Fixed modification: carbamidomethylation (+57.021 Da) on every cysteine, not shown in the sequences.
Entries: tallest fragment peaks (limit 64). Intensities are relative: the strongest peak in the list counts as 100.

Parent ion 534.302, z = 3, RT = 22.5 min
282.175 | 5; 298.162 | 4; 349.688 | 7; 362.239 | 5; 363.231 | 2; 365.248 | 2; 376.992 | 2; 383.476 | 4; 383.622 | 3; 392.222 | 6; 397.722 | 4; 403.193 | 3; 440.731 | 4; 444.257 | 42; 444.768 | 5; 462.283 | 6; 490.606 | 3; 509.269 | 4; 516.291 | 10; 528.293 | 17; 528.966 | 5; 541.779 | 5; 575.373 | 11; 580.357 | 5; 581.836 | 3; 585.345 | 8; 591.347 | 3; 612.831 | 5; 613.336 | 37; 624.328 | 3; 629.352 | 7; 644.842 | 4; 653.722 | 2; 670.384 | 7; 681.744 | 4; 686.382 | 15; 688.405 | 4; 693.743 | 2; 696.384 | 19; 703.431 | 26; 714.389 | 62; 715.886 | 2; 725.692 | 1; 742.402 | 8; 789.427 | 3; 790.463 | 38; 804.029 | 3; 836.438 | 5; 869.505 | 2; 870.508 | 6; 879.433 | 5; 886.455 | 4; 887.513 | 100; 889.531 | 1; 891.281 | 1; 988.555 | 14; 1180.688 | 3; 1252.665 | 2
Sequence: PPHAPLTPSQITTIK, probability 0.90
Modified residues: none
Formula: C73H121N19O21
Calculated monoisotopic mass: 1599.8984 Da
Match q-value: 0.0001
Protein: nitric oxide dioxygenase (PDIGIT_LOCUS3741, A0A9W4U6J2)
Organism: Periconia digitata
Residues the ladder does not order: P1-L6, T12-K15
Ion assignments: 440.731 = b9-H2O^2+; 444.257 = y8^2+; 462.283 = y4; 516.291 = internal-PHAPL; 528.293 = p-H2O^3+; 575.373 = y5; 585.345 = a6; 591.347 = y11-NH3^2+; 613.336 = b6; 624.328 = internal-PLTPSQ; 696.384 = b7-H2O; 703.431 = y6; 714.389 = b7; 790.463 = y7; 869.505 = y8-H2O; 887.513 = y8; 988.555 = y9; 1180.688 = y11-H2O

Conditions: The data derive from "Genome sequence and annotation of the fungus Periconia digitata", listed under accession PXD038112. The sample originates from Periconia digitata. The sample: strain: Y3 (CNCM I-4278); material: mycelium. The protease used was trypsin. Measured on timsTOF Pro.